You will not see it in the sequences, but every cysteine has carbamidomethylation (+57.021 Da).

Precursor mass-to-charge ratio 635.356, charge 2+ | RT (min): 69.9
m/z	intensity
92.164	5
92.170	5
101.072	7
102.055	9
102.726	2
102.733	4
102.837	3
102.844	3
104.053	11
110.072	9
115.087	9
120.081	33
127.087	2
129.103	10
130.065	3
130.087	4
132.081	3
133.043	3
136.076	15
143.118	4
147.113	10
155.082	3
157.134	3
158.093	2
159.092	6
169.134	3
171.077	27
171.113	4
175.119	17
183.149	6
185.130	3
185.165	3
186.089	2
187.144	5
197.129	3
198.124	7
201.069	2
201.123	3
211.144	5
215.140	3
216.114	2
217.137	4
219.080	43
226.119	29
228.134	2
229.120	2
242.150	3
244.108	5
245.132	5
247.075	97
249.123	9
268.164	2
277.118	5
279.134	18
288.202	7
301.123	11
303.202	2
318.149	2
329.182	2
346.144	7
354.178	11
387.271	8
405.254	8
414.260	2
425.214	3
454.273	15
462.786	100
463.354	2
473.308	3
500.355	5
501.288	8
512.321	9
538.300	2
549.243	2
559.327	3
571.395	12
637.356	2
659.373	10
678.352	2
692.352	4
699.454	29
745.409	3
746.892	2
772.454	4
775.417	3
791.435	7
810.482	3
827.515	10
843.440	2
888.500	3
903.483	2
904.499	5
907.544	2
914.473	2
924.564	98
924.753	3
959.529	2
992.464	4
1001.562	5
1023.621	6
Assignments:
mz,ion
462.786,y_9^2+
924.564,y_9
247.075,b_2
219.080,a_2
454.273,y_9-NH3^2+
104.053,immonium M
827.515,y_8
147.113,y_1
129.103,y_1-H2O
512.321,y_10^2+
405.254,y_8-H2O^2+
346.144,b_3
1023.621,y_10
130.087,y_1-NH3
169.134,VP-CO internal
197.129,VP internal
810.482,y_8-NH3
185.130,AI internal
414.260,y_8^2+
907.544,y_9-NH3
318.149,a_3
Proposed peptides:
1) MDVPPAILATNK - more likely than not, 70%
2) something else - less likely, 30%

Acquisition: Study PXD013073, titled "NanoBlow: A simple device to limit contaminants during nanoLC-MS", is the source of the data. Sample: Mus musculus. Sample details: material: brain tryptic digest; dose: 100 ng peptide injected. Proteins were digested with trypsin. Fragmentation: HCD; instrument: Q Exactive.